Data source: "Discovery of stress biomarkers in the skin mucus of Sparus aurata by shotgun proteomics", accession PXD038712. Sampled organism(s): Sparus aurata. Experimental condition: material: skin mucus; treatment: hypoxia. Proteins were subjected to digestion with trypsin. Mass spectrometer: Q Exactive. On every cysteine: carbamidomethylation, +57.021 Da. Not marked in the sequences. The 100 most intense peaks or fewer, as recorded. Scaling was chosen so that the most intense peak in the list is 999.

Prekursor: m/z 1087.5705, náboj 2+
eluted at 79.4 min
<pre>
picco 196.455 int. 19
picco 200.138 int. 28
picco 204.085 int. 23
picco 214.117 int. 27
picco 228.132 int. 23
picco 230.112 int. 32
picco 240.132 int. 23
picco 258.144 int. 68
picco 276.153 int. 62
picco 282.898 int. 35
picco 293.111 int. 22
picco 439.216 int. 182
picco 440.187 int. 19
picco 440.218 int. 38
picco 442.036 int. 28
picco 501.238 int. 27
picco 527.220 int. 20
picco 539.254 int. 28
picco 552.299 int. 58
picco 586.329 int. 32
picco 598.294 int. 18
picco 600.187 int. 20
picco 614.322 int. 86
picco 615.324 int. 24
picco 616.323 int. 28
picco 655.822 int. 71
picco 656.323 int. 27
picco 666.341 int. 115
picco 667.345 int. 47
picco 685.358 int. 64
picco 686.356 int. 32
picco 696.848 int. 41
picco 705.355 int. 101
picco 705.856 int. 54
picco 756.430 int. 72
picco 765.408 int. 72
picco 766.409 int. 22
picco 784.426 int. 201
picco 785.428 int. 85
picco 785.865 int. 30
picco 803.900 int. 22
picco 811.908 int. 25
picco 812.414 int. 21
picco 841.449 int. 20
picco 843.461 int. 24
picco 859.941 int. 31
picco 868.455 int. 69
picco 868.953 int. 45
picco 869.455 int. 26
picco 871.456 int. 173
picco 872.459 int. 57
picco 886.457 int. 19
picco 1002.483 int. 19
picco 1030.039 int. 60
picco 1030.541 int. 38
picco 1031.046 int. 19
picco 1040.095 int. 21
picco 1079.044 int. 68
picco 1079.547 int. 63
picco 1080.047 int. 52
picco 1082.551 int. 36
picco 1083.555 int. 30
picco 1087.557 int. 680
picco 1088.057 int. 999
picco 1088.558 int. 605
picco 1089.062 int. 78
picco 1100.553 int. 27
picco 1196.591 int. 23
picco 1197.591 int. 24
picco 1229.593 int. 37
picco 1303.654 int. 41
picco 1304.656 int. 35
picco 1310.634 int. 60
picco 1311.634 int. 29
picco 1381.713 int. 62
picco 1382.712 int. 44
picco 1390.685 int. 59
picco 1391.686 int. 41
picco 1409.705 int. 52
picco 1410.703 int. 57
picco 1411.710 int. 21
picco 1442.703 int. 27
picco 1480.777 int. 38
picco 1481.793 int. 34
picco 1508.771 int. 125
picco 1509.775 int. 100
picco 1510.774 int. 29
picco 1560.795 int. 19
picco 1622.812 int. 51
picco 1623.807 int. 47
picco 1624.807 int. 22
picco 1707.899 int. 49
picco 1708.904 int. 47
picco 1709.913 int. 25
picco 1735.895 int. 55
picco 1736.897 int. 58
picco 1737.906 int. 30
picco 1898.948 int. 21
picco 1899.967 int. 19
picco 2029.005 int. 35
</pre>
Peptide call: DRTQIAVSPNNNVVNIYEK (probable)
Mods: none; Chemical formula: C93H152N28O32; Intensity explained: 93%; Cleavages seen: 14 of 18; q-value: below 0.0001; From protein: Actin-related protein 2/3 complex subunit (zgc:86896, A0A671UDP1); Precursor neutral mass: 2173.126 Da; Residues whose order the peaks leave open: R2-Q4, P9-N10, E18-K19
Identified fragments: {"1088.057": "p++ iso1", "1087.557": "p++", "1088.558": "p++ iso2", "784.426": "b7", "439.216": "y3", "871.456": "b8", "1508.771": "b14", "666.341": "y5", "705.355": "b13++", "1509.775": "b14 iso1", "614.322": "b5", "785.428": "b7 iso1", "1089.062": "p++ iso3", "765.408": "y6", "756.430": "a7", "655.822": "b12++", "868.455": "b16++", "258.144": "y2-H2O", "1079.044": "p-NH3++", "685.358": "b6", "1079.547": "p-NH3++ iso1", "276.153": "y2", "1381.713": "a13", "1030.039": "y18++", "1310.634": "b12", "1390.685": "y12", "552.299": "y4", "1736.897": "b16 iso1", "1410.703": "b13 iso1", "872.459": "b8 iso1", "1735.895": "b16", "705.856": "b13++ iso1", "1080.047": "p-NH3++ iso2", "1409.705": "b13", "1622.812": "b15", "1707.899": "a16", "1708.904": "a16 iso1", "667.345": "y5 iso1", "1623.807": "b15 iso1", "868.953": "b16++ iso1", "1382.712": "a13 iso1", "1303.654": "y11", "1391.686": "y12 iso1", "696.848": "b13-NH3++", "1480.777": "a14", "1030.541": "y18++ iso1", "440.218": "y3 iso1", "1082.551": "b10", "1304.656": "y11 iso1", "1481.793": "a14 iso1", "230.112": "internal TQ", "686.356": "b6 iso1", "586.329": "a5", "859.941": "b16-NH3++", "1083.555": "b10 iso1", "1737.906": "b16 iso2", "1510.774": "b14 iso2", "1311.634": "b12 iso1", "539.254": "internal PNNNV", "200.138": "internal NI-CO", "214.117": "internal NV", "501.238": "b4", "656.323": "b12++ iso1", "869.455": "b16++ iso2", "811.908": "b15++", "1709.913": "a16 iso2", "615.324": "b5 iso1", "1197.591": "b11 iso1", "843.461": "a8", "1196.591": "b11", "228.132": "internal NI", "766.409": "y6 iso1", "1624.807": "b15 iso2", "293.111": "internal YE", "812.414": "b15++ iso1", "1411.710": "b13 iso2", "1898.948": "b17", "1031.046": "y18++ iso2", "440.187": "internal PNNN", "1899.967": "b17 iso1", "1560.795": "y14"}